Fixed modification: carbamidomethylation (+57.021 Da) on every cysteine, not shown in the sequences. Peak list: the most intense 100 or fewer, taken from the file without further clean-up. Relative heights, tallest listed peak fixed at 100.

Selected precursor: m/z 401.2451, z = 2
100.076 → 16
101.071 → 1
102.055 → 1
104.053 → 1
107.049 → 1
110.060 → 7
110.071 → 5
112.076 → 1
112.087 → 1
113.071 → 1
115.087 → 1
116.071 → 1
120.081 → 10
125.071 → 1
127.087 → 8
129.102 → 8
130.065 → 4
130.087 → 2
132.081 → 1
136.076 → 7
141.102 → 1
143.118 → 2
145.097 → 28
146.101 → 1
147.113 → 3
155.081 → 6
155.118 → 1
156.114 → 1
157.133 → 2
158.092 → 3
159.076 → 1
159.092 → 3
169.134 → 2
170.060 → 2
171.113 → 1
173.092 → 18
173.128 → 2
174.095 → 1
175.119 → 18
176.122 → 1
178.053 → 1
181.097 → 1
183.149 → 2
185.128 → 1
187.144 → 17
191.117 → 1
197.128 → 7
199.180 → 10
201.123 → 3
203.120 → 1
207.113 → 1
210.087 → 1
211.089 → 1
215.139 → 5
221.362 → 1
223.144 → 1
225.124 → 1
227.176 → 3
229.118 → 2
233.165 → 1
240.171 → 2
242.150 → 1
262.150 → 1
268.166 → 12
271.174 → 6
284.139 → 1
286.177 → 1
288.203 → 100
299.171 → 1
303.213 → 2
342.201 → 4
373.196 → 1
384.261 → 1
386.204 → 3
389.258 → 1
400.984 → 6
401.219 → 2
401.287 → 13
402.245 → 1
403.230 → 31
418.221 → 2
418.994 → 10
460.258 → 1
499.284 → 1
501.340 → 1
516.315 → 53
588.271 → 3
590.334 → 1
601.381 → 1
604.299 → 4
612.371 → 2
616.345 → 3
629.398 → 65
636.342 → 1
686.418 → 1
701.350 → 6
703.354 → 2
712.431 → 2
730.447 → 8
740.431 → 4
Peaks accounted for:
  175.119 y1
  288.203 y2
  403.230 y3
  516.315 y4
  629.398 y5
  730.447 y6
  173.092 b2
  286.177 b3
  158.092 y1-NH3
  271.174 y2-NH3
  386.204 y3-NH3
  499.284 y4-NH3
  612.371 y5-NH3
  712.431 y6-H2O
  155.081 b2-H2O
  268.166 b3-H2O
  145.097 a2
  187.144 internal TL-CO
  197.128 internal TL-H2O
  199.180 internal LL-CO
  201.123 internal LD-CO
  215.139 internal TL
  227.176 internal LL
  229.118 internal LD
  342.201 internal LLD
  112.087 imm(R-NH3)
  146.101 a2 iso1
  174.095 b2 iso1
  176.122 y1 iso1
Possible sequences:
1) ATLLDLR | 99%
Modified residues: none; Calculated monoisotopic mass: 800.4756 Da; Mass error: +0.1 ppm; Matched intensity: 69%; Precursor neutral mass: 800.476 Da

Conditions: enzyme=trypsin. Peaks come from MaxQuant's processed lists, in which most multiply charged fragments are given as 1+.